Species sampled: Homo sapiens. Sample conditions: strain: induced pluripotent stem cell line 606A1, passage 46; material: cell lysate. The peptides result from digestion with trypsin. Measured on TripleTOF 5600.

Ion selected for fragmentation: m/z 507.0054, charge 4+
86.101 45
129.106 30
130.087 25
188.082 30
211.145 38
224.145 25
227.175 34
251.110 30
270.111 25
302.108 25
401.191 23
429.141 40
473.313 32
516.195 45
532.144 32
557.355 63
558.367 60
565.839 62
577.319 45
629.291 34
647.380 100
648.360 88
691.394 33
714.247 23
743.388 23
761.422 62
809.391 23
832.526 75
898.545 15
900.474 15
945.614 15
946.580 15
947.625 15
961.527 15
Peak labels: 557.355 [y5]; 832.526 [y7 +FK]; 945.614 [y8 +I]; 473.313 [y8^2]; 565.839 [y10^2 +GQ]; 647.380 [y11^2 +Y]; 516.195 [b5]; 130.087 [y1-17]; 714.247 [b7-18]
Shortlist:
  DGIDDESYGQIFKPIISK [probable, 90%]
Modified residues: none
Formula: C91H141N21O31
Monoisotopic mass: 2024.0102 Da
Mass error: -8.7 ppm
Matched intensity: 35%
Bonds covered: 6 of 17
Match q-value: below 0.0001
Precursor neutral mass: 2023.992 Da
Residues the ladder does not order: D1-D5, E6-S7, G9-Q10, F12-K13, P14-K18